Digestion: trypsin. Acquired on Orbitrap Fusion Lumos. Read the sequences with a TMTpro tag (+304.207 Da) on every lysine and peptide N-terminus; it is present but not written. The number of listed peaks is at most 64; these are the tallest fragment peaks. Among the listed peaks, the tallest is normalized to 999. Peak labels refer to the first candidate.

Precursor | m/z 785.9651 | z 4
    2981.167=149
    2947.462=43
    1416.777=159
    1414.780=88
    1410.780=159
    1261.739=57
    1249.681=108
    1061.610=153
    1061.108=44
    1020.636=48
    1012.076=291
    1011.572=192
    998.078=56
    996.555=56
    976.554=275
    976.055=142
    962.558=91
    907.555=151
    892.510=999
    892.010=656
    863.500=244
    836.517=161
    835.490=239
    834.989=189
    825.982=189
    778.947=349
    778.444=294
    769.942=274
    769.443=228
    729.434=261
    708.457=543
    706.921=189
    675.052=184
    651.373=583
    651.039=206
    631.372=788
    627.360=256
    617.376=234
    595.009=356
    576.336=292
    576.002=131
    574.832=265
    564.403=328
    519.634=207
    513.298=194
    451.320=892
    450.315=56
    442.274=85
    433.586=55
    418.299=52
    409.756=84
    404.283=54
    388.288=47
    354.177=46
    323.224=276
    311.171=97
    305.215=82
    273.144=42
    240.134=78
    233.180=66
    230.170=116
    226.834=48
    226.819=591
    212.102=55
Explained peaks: int. GGP (212.102), int. PAA (240.134), cleaved tag (305.215), y5-H2O++ (409.756), b6+++ (433.586), y1 (451.320), y2 (564.403), b11+++ (576.002), b12+++ (595.009), b13+++ (627.360), b14+++ (651.039), y4 (708.457), b9-H2O++ (769.443), b9-H2O++ M+1 (769.942), b9++ (778.444), b9++ M+1 (778.947), b10-H2O++ (825.982), b10++ (834.989), b10++ M+1 (835.490), y5 (836.517), b11++ (863.500), b12++ (892.010), b12++ M+1 (892.510), y6 (907.555), b14++ (976.055), b14++ M+1 (976.554), b15++ (1011.572), b15++ M+1 (1012.076), y7 (1020.636), b16++ (1061.108)
Proposed sequence: KHGGFYLGSIGGPAAVLAQGSIK 0.98
Mass error: -0.5 ppm | Intensity explained: 58% | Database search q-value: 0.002